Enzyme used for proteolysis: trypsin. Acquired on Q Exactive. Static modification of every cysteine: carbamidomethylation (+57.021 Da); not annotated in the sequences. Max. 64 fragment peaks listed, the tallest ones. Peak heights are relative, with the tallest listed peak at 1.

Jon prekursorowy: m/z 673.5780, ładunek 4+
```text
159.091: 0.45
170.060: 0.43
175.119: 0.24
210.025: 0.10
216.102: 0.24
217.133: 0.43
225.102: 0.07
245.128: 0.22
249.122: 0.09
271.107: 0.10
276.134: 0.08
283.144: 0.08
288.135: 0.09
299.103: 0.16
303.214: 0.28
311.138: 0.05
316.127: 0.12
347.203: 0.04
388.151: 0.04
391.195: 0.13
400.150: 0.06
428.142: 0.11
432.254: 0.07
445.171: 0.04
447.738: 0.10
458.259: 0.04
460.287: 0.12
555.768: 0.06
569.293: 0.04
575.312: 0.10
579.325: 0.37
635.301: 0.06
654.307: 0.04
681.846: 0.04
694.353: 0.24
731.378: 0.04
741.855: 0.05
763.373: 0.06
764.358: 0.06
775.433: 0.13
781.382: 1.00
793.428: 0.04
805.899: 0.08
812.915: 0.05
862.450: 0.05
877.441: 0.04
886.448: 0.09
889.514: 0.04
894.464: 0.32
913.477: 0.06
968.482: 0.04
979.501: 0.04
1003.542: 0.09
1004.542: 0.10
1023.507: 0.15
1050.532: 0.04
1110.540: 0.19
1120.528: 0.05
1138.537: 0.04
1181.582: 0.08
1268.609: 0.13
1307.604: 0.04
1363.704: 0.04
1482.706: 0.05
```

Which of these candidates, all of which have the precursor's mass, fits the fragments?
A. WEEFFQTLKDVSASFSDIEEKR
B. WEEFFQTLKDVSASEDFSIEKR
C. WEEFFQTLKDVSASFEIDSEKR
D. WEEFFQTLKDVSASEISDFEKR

The answer is D.

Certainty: 99%
Annotation: 159.091 -> imm(W) | 175.119 -> y1 | 276.134 -> int(FQ) | 288.135 -> a2 | 303.214 -> y2 | 316.127 -> b2 | 391.195 -> y6^2+ | 432.254 -> y3 | 445.171 -> b3 | 447.738 -> y7^2+ | 458.259 -> int(TLKD) | 555.768 -> y9^2+ | 579.325 -> y4 | 654.307 -> b10-17^2+ | 694.353 -> y5 | 741.855 -> y13^2+ | 763.373 -> y6-18 | 764.358 -> y6-17 | 781.382 -> y6 | 805.899 -> y14^2+ | 862.450 -> y15^2+ | 877.441 -> y7-17 | 894.464 -> y7 | 968.482 -> y17-17^2+ | 1023.507 -> y8 | 1050.532 -> y18^2+ | 1110.540 -> y9 | 1181.582 -> y10 | 1268.609 -> y11 | 1307.604 -> b10-17 | 1482.706 -> y13